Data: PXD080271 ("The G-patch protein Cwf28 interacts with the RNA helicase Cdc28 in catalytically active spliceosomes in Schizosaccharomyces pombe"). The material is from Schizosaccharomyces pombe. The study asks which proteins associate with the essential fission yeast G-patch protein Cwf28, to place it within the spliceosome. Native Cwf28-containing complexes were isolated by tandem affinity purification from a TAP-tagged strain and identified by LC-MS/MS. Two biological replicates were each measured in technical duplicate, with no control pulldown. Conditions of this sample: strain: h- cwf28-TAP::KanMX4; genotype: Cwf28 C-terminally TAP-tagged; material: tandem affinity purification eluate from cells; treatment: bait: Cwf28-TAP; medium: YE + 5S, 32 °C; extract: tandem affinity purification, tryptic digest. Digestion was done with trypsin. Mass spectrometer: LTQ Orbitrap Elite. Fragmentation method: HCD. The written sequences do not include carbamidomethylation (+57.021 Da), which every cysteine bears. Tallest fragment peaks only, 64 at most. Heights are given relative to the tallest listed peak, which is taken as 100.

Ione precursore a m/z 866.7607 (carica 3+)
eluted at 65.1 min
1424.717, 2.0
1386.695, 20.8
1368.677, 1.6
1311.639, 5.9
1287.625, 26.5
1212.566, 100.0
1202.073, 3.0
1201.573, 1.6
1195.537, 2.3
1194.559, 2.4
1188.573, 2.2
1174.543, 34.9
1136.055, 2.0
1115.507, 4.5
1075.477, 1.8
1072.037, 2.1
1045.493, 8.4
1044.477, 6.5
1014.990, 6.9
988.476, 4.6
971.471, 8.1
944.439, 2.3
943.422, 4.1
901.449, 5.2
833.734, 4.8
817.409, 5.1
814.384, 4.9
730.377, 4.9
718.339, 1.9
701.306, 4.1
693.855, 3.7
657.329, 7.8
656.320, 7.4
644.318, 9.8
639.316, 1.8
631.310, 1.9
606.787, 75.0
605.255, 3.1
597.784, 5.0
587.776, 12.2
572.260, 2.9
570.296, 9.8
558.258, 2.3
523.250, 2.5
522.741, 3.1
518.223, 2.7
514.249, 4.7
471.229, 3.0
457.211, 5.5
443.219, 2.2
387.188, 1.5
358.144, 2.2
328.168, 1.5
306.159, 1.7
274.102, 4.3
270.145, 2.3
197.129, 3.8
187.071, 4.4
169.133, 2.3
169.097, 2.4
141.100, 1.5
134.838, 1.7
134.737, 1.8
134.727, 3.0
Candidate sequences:
1. VPMEISPFSGELVPATELEEHMR | 0.75
2. PVMEISPFSGELVPATELEEHMR | 0.25
Neutral mass: 2597.260 Da
Peak assignments (first sequence):
| m/z | ion |
|---|---|
| 1212.566 | y10 |
| 606.787 | y10^2 |
| 1174.543 | b11 |
| 1287.625 | b12 |
| 1386.695 | b13 |
| 570.296 | b5 |
| 1045.493 | b10 |
| 971.471 | y17^2 |
| 657.329 | b6 |
| 656.320 | y11^2 |
| 1014.990 | y18^2 |
| 1044.477 | y8 |
| 1311.639 | y11 |
| 457.211 | b4 |
| 901.449 | b8 |
| 597.784 | y10-18^2 |
| 814.384 | y6 |
| 833.734 | y22^3 |
| 988.476 | b9 |
| 1115.507 | y9 |
| 187.071 | int GE |
| 274.102 | int SGE |
| 943.422 | y7 |
| 701.306 | y5 |
| 197.129 | b2 |
| 522.741 | y8^2 |
| 471.229 | int PMEI |
| 1202.073 | y21^2 M+1 |
| 572.260 | y4 |
| 518.223 | int PFSGE |
| 1194.559 | y10-18 |
| 169.097 | int PA |
| 270.145 | int PAT |
| 558.258 | y9^2 |
| 169.133 | a2 |
| 1195.537 | y10-17 |
| 358.144 | int PME |
| 443.219 | y3 |
| 1424.717 | y12 |
| 1136.055 | y20^2 |
| 631.310 | int PFSGEL |
| 639.316 | b6-18 |
| 306.159 | y2 |
| 1368.677 | b13-18 |
| 1201.573 | y21^2 |
| 387.188 | int SGEL |
| 141.100 | int PA-28 |
| 328.168 | b3 |